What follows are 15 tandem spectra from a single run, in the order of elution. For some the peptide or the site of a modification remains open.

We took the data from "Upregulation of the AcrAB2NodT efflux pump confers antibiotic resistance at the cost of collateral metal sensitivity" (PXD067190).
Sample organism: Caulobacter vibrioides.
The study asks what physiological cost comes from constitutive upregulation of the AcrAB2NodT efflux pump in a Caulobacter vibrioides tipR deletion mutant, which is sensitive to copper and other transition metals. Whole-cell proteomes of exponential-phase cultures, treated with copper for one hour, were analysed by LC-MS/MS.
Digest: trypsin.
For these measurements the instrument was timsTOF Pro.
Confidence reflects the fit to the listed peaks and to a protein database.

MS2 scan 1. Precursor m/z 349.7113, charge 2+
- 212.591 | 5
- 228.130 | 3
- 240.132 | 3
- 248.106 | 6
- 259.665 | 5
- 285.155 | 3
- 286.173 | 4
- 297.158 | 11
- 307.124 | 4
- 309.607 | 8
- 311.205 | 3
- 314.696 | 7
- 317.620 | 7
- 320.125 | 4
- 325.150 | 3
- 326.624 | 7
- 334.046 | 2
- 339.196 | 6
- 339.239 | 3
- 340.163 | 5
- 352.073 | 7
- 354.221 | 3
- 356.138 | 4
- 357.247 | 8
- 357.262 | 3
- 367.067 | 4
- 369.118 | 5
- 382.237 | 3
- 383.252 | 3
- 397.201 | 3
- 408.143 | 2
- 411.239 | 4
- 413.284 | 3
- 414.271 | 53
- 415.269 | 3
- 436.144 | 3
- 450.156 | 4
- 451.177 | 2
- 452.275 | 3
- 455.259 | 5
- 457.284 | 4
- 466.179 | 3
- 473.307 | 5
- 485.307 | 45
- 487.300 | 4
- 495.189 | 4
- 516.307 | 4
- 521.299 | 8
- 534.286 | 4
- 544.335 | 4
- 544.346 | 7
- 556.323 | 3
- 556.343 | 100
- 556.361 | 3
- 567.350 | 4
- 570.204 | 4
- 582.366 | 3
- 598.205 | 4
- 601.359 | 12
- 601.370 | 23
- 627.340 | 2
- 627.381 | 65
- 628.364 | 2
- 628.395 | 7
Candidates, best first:
1. AAAAGPLK	secure
Assigned peaks: b4 = 285.155, AAGP internal = 297.158, y3-H2O = 339.239, y3 = 357.247, y4 = 414.271, y5 = 485.307, y6 = 556.343, y7 = 627.381

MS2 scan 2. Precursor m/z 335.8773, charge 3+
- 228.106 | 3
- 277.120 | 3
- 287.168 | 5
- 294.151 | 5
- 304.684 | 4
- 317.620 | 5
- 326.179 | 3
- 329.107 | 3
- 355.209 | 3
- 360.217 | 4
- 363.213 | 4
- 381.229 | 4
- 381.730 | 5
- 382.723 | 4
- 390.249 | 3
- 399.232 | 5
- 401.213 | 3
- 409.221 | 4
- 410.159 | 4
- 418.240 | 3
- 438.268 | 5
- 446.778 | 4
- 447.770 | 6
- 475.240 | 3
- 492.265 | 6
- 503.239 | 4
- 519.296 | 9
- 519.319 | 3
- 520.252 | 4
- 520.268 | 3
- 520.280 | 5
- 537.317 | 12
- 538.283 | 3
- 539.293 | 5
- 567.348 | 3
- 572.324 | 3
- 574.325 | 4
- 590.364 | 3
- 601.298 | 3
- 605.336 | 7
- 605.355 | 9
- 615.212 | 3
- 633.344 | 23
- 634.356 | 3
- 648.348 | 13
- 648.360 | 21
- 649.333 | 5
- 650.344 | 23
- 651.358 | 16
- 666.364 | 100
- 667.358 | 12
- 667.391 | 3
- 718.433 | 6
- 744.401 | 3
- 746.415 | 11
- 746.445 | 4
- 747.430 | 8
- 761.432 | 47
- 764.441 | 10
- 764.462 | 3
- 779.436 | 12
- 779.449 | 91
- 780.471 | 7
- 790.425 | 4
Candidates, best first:
1. IIIERPHK	probable
Assigned peaks: y3-H2O = 363.213, y3 = 381.229, IER internal = 399.232, y7++ = 446.778, y4 = 537.317, y5-H2O = 648.360, y5-NH3 = 649.333, y5 = 666.364, y6-H2O = 761.432, y6 = 779.449

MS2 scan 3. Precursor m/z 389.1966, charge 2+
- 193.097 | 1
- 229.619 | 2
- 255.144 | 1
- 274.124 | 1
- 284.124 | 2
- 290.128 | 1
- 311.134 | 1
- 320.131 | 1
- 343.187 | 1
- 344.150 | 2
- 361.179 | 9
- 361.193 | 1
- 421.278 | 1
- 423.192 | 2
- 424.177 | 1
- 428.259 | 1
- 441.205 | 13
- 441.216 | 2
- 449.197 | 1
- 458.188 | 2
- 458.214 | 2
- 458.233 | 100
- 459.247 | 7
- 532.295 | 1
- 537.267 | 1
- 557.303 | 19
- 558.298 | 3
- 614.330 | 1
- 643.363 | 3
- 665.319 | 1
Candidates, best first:
1. GYVPADR	probable
Assigned peaks: a2 = 193.097, y4++ = 229.619, PAD internal = 284.124, y3 = 361.179, y4-NH3 = 441.205, y4 = 458.233, y5 = 557.303

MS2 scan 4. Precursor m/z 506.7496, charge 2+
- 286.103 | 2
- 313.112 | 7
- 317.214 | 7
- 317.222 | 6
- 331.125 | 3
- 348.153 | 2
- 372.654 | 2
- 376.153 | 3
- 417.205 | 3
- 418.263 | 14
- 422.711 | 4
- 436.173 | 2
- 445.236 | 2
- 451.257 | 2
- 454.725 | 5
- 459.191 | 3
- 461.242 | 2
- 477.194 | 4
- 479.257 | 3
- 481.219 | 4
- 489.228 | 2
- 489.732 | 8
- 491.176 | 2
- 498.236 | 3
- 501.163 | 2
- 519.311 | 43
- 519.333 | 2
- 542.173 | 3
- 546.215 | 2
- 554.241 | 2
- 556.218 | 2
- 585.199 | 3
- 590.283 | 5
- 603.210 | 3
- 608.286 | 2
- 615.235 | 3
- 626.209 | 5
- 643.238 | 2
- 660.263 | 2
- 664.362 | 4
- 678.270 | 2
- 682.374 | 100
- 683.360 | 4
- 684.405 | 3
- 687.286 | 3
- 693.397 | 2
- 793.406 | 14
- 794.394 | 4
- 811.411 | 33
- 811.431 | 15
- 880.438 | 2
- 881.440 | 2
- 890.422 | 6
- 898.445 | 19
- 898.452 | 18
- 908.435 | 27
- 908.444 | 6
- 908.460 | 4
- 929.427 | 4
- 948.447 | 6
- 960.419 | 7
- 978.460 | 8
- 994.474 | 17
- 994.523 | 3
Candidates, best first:
1. NSEYTTIGK	secure
Assigned peaks: b3-H2O = 313.112, y3 = 317.222, b3 = 331.125, y4 = 418.263, parent-NH3++ = 498.236, y5 = 519.311, y6-H2O = 664.362, b6-H2O = 678.270, y6 = 682.374, y7-H2O = 793.406, y7-NH3 = 794.394, y7 = 811.411, y8-H2O = 880.438, y8-NH3 = 881.440, y8 = 898.452

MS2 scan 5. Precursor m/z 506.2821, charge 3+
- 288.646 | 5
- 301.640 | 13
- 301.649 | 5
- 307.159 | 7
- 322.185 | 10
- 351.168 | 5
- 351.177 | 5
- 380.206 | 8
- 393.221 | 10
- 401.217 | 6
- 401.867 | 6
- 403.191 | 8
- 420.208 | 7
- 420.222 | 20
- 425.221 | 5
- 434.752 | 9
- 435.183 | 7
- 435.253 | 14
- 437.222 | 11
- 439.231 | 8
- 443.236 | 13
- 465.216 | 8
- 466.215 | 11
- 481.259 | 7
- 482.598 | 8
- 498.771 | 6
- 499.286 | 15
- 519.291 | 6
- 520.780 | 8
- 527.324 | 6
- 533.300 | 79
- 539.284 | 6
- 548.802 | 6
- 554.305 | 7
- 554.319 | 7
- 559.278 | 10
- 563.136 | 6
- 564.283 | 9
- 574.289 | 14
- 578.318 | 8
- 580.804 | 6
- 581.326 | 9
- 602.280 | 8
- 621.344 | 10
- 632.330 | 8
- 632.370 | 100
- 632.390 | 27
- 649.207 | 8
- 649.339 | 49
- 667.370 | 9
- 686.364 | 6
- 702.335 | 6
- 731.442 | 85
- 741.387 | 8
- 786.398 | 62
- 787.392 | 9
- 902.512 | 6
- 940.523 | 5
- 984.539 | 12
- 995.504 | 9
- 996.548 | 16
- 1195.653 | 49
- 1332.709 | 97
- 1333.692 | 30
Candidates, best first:
1. ALHAQGAHVVLSGTR	secure
Assigned peaks: b3 = 322.185, b4 = 393.221, y4-NH3 = 403.191, y4 = 420.222, y8++ = 434.752, b9++ = 443.236, y5 = 533.300, y11-NH3++ = 554.305, b13++ = 621.344, y6 = 632.370, b7 = 649.339, y7 = 731.442, b8 = 786.398, b10 = 984.539, y10 = 996.548, y12 = 1195.653, y13 = 1332.709

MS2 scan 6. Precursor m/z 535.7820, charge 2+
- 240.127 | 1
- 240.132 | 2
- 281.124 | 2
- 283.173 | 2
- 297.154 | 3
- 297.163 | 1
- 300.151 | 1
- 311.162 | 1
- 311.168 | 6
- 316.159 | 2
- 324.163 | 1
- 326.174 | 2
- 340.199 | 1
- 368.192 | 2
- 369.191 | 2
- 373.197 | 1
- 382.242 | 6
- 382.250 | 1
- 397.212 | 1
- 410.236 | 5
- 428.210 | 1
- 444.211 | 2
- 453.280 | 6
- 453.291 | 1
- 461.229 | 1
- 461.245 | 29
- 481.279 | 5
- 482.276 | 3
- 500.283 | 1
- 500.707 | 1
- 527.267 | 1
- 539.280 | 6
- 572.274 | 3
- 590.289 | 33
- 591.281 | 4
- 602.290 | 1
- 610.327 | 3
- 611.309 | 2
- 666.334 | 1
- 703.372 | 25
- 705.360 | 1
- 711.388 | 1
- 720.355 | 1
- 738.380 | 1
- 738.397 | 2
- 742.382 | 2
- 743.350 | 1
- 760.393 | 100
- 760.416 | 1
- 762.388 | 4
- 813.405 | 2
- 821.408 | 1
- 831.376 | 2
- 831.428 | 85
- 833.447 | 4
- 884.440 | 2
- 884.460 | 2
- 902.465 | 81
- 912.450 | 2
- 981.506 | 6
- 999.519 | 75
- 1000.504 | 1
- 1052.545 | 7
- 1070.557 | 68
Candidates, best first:
1. APAAGLEGATGR	secure
Assigned peaks: b3 = 240.132, PAAG internal = 297.154, b4 = 311.168, y3-NH3 = 316.159, a5 = 340.199, b5 = 368.192, PAAGL internal = 410.236, a6 = 453.280, y5 = 461.245, b6 = 481.279, parent-NH3++ = 527.267, PAAGLE internal = 539.280, y6-H2O = 572.274, y6 = 590.289, y7 = 703.372, b9 = 738.380, y8-H2O = 742.382, y8 = 760.393, b10-H2O = 821.408, y9 = 831.428, y10-H2O = 884.460, y10 = 902.465, y11-H2O = 981.506, y11 = 999.519, parent = 1070.557

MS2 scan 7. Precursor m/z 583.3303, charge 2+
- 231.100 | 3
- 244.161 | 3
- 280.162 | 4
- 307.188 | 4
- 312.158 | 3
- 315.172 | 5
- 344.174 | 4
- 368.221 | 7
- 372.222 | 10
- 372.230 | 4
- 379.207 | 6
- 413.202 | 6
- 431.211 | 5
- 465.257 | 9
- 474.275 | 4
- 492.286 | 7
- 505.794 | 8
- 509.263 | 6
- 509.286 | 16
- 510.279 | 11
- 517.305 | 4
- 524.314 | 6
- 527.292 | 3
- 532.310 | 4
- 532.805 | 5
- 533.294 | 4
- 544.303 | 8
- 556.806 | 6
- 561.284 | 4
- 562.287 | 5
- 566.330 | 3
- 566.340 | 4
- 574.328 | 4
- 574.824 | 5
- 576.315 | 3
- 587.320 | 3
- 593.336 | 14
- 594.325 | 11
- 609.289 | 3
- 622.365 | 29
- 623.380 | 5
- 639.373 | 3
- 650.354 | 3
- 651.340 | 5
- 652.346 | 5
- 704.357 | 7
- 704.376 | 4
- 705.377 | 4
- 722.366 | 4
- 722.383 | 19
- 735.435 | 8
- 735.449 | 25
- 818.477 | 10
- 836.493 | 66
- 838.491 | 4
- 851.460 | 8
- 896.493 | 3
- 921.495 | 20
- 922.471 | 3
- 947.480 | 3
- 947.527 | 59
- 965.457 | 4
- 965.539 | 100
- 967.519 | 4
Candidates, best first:
1. TVETILHGAPK	uncertain
2. TVETLLHGAPK	uncertain
Assigned peaks (best match): y2 = 244.161, b3-H2O = 312.158, y4 = 372.222, LHGA internal = 379.207, b4-H2O = 413.202, b4 = 431.211, y9-H2O++ = 474.275, y5 = 509.286, b10++ = 510.279, y10++ = 532.805, b5 = 544.303, parent-H2O++ = 574.328, parent-NH3++ = 574.824, y6 = 622.365, b6-H2O = 639.373, y7 = 735.449, y8-H2O = 818.477, y8 = 836.493, b8 = 851.460, y9-H2O = 947.527, y9 = 965.539

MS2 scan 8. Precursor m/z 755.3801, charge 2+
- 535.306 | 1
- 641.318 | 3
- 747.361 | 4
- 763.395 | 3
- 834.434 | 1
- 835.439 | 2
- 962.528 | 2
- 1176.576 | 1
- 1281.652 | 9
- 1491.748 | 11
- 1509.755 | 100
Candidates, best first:
1. EVFGDKAPMISSTK	probable
Assigned peaks: y5 = 535.306, y12++ = 641.318, b7 = 747.361, y7 = 763.395, y8 = 834.434, y9 = 962.528, y12 = 1281.652, parent = 1509.755

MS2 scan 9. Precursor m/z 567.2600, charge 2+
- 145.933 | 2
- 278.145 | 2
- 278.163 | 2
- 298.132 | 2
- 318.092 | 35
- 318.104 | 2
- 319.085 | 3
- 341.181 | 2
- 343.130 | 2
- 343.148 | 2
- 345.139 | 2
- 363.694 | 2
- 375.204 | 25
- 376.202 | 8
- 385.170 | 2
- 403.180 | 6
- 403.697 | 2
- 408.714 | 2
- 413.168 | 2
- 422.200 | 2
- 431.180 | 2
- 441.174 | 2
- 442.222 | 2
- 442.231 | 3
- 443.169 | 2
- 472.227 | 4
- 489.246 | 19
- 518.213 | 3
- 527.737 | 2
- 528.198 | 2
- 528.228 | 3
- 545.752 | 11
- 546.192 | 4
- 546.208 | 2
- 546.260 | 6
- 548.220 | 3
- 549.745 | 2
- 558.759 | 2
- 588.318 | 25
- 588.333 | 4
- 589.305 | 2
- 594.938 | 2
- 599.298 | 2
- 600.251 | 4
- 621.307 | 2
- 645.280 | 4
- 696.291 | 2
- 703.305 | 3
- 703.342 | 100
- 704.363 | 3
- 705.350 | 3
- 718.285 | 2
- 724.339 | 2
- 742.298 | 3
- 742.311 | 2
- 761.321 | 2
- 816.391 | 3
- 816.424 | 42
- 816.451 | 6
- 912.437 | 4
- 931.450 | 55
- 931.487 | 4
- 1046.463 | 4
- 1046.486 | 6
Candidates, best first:
1. SDDLDVNPMK	secure
Assigned peaks: b3 = 318.092, y3 = 375.204, a4 = 403.180, y7++ = 408.714, b4-H2O = 413.168, b4 = 431.180, LDVN internal = 442.231, y4-NH3 = 472.227, y4 = 489.246, b5-H2O = 528.198, b5 = 546.208, y5 = 588.318, b6 = 645.280, y6 = 703.342, b7-NH3 = 742.298, y7 = 816.424, y8 = 931.450, y9 = 1046.486

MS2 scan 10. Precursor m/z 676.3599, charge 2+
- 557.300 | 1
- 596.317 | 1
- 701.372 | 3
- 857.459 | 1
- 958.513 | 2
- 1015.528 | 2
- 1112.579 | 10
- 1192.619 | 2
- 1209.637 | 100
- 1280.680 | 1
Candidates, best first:
1. AAPPGTGVIAGGPMR	secure
Assigned peaks: y13-H2O++ = 596.317, y7 = 701.372, y9 = 857.459, y10 = 958.513, y11 = 1015.528, y12 = 1112.579, y13-NH3 = 1192.619, y13 = 1209.637, y14 = 1280.680

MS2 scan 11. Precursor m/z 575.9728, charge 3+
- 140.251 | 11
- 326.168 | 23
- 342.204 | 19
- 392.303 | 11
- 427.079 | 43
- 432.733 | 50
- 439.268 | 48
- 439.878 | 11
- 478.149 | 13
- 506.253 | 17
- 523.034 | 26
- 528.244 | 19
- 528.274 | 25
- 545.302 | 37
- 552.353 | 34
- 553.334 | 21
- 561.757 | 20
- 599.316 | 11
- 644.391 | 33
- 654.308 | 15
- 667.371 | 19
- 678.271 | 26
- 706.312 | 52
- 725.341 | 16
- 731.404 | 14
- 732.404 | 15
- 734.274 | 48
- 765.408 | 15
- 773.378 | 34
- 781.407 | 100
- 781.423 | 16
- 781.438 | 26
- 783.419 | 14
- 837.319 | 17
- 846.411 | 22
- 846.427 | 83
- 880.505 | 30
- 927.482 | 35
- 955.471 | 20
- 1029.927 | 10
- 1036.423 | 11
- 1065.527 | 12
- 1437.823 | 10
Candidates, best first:
1. KAAAPLDNVDSVELQR	probable
Assigned peaks: VEL internal = 342.204, b5 = 439.268, y4-NH3 = 528.274, y4 = 545.302, b6 = 552.353, PLDNVD internal = 654.308, b7 = 667.371, y6 = 731.404, b8 = 781.423, y7 = 846.427, b9 = 880.505, y8-H2O = 927.482, b11-NH3 = 1065.527

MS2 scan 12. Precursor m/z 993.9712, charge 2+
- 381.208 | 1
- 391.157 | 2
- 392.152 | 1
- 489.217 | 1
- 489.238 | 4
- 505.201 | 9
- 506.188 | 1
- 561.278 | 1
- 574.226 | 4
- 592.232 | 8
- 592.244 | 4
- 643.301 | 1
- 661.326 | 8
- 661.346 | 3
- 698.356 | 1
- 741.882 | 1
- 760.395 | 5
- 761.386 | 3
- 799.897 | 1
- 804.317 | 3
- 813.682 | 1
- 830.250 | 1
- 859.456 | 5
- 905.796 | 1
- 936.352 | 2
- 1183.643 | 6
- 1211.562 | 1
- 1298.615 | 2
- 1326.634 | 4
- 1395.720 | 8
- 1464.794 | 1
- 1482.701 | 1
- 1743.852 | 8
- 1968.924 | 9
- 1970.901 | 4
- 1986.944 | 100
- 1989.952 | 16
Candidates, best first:
1. NEFNSPDPVQVVTAEQGR	secure
Assigned peaks: b3 = 391.157, y4 = 489.238, b4 = 505.201, b5-H2O = 574.226, b5 = 592.232, y6 = 661.326, y13++ = 698.356, y14++ = 741.882, y7 = 760.395, b7 = 804.317, y8 = 859.456, y11 = 1183.643, b12 = 1326.634, y13 = 1395.720, y16 = 1743.852, parent = 1986.944

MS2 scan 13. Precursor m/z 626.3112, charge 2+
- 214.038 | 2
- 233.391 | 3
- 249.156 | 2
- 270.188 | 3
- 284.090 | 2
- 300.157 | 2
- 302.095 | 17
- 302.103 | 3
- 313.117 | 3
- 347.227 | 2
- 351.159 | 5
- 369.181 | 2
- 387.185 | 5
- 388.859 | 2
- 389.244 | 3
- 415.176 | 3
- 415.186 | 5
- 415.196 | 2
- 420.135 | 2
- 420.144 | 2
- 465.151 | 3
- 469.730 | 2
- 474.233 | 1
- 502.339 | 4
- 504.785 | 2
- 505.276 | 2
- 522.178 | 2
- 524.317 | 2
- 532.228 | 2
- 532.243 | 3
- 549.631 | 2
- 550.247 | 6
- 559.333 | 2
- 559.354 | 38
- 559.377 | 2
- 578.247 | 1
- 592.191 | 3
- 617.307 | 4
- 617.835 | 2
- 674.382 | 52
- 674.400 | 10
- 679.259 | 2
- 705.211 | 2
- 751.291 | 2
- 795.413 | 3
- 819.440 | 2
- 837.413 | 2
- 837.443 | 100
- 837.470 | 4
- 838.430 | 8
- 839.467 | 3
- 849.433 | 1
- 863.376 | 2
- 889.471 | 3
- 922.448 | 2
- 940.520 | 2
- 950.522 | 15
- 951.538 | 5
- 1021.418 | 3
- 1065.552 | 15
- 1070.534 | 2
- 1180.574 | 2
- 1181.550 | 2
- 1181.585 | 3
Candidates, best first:
1. ADLDTLEM(+15.99)LSK	probable
Assigned peaks: b3 = 300.157, y3 = 347.227, b4 = 415.186, parent-H2O++ = 617.307, y7-H2O = 819.440, y7 = 837.443, y9 = 1065.552, y10 = 1180.574, y10 isotope = 1181.585

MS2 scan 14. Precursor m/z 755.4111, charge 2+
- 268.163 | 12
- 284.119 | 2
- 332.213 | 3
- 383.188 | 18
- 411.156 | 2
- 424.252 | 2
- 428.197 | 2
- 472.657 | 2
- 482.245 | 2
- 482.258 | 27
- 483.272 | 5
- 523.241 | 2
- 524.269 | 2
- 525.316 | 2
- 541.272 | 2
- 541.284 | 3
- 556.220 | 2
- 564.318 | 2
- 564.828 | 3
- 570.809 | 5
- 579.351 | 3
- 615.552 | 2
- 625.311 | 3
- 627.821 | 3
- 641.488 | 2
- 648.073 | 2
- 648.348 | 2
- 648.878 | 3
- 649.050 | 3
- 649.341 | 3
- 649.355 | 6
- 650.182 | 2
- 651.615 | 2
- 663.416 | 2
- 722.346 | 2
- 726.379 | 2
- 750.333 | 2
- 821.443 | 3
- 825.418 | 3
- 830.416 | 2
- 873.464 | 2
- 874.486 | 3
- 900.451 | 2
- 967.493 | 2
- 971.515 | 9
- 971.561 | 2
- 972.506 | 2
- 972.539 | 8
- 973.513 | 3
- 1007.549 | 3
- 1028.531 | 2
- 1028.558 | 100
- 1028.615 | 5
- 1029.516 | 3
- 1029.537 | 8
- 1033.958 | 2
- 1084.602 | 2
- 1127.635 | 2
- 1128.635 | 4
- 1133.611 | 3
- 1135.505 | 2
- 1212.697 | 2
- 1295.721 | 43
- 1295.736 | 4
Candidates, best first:
1. VDPAVPIEDVAGTVK	probable
Assigned peaks: PAV internal = 268.163, b4 = 383.188, b5 = 482.258, y11++ = 564.318, b8 = 821.443, y10 = 1028.558, y11 = 1127.635, y13 = 1295.721

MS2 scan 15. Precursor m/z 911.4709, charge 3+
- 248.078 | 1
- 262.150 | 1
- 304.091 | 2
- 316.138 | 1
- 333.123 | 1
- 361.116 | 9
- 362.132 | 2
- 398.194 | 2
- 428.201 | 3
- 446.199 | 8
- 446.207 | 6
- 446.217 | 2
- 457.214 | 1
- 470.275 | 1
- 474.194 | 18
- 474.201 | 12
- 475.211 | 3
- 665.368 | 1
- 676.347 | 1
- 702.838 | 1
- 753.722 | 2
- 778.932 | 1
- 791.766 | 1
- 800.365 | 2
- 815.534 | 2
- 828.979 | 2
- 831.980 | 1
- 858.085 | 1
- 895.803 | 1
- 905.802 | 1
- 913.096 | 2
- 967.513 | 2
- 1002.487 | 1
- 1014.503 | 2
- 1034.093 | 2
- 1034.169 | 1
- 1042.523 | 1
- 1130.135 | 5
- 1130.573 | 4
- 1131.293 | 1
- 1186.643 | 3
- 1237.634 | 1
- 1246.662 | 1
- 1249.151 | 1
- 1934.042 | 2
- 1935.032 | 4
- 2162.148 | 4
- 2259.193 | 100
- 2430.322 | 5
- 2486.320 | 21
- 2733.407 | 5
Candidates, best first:
1. DMGGIPDIMFVIDTNKEAIAILEAR	probable
Assigned peaks: b3 = 304.091, a4 = 333.123, b4 = 361.116, a5 = 446.207, y4-H2O = 470.275, b5 = 474.201, y14++ = 778.932, parent-NH3+++ = 905.802, y17++ = 967.513, y21++ = 1186.643, y17 = 1934.042, y17 isotope = 1935.032, y19 = 2162.148, y20 = 2259.193, y23 = 2486.320